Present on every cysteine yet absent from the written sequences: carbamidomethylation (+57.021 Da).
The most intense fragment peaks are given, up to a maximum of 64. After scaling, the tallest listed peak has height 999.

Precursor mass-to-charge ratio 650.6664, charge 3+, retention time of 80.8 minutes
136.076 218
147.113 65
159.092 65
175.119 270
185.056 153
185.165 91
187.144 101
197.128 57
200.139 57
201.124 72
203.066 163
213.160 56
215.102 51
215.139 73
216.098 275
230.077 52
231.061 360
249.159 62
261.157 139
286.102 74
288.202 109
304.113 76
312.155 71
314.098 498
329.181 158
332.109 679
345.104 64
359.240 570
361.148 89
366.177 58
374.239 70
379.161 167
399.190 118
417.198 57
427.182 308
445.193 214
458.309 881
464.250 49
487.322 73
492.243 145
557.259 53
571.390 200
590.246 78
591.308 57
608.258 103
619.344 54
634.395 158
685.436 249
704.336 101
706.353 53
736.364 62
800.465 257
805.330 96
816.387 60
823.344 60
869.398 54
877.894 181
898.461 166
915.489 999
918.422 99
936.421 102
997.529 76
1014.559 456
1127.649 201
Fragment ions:
y1: 175.119
y2: 288.202
y3: 359.240
y4: 458.309
y5: 571.390
y6: 685.436
y7: 800.465
y8: 915.489
y9: 1014.559
y10: 1127.649
b2: 231.061
b3: 332.109
b4: 445.193
b5: 608.258
b7: 823.344
y8-NH3: 898.461
y9-NH3: 997.529
y11-H2O(2+): 619.344
b3-H2O: 314.098
b4-H2O: 427.182
b5-H2O: 590.246
b7-H2O: 805.330
b8-H2O: 918.422
a2: 203.066
a3: 304.113
a4: 417.198
int LV-CO: 185.165
int TI-CO: 187.144
int TI-H2O: 197.128
int LV: 213.160
int VD: 215.102
int TI: 215.139
int SQ: 216.098
int DN: 230.077
int SQL: 329.181
int DDN: 345.104
int YSQ-H2O: 361.148
int YSQ: 379.161
int IYSQ: 492.243
imm. Y: 136.076
Putative IDs:
1. DDTIYSQLVDDNLVALR, very high, 99%
Mods: none | Formula: C84H136N22O31 | Calculated monoisotopic mass: 1948.9742 Da | Mass error: +1.6 ppm | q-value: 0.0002 | Species: Psylliodes chrysocephalus | Order not fixed by the main ion series: S6-Q7

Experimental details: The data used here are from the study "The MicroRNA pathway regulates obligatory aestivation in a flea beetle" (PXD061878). The sample comes from Psylliodes chrysocephalus. Conditions of this sample: material: whole body, adult females (pool of 4). The sample was digested using trypsin. The mass spectrometer used was Q Exactive, with HCD as the fragmentation method.